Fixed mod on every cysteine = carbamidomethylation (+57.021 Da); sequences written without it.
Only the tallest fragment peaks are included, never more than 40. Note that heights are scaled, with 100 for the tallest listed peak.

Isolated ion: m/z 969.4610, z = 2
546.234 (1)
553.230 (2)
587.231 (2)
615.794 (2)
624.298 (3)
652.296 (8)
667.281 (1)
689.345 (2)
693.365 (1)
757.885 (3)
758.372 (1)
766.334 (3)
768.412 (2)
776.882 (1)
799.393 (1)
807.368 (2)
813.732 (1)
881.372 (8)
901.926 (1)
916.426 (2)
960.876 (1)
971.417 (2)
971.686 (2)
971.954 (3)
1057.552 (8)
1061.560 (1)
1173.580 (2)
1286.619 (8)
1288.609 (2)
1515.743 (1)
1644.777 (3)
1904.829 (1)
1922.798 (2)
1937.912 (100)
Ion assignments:
- y(6), 689.345
- y(9) +PAK(+72.02), 1057.552
- y(11) +ND, 1286.619
- b(4), 553.230
- b(5) +V, 652.296
- b(6) +N, 766.334
- b(7) +D, 881.372
- a(5), 624.298
- precursor, 1937.912
Proposed peptide: FFEEVNDPAK(+72.02)NDALEK
Match probability: 0.40
Also possible: none in contention

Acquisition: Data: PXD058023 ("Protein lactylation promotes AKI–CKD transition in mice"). The sample is from Mus musculus. The protease used was trypsin. Acquisition instrument: timsTOF Pro. Processing: isotope clusters collapsed and converted to charge 1; other peaks left as measured.